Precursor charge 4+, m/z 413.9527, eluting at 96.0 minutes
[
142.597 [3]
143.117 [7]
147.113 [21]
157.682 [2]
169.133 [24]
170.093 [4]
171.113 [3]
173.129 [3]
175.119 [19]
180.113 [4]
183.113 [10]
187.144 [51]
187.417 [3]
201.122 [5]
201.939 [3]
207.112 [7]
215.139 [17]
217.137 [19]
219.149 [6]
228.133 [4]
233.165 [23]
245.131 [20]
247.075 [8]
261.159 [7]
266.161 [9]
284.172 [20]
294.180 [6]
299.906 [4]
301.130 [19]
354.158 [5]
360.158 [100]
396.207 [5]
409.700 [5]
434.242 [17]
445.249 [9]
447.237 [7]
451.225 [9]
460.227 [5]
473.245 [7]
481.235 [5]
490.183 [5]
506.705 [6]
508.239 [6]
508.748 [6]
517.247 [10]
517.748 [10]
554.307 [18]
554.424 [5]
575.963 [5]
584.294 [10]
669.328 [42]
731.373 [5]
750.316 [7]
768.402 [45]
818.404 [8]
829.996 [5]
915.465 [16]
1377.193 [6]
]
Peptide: LMDLFGGTSFHYHK
Conf.: near certain
Modified residues: none
Theoretical neutral mass: 1651.7817 Da
Share of listed intensity explained: 39%
Observed mass: 1651.782 Da
Stretches of unproven order: L1-M2
Peak assignments:
- 360.158: b3+
- 147.113: y1+
- 245.131: b2+
- 284.172: y2+
- 217.137: a2+
- 584.294: y4+
- 517.748: y9++ M+1
- 517.247: y9++
- 266.161: y2-H2O+
- 451.225: y7-H2O++
- 445.249: a4+
- 818.404: y6+
- 447.237: y3+
- 473.245: b4+
- 508.239: y9-H2O++
- 460.227: y7++
- 731.373: y5+
- 409.700: y6++

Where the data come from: Sample details: organism: Bdellovibrio bacteriovorus; material: cells; extract: whole cell extract; method: Q Exactive, HCD, 120 min gradient. The enzyme used for digestion was trypsin. Method used for fragmentation: HCD.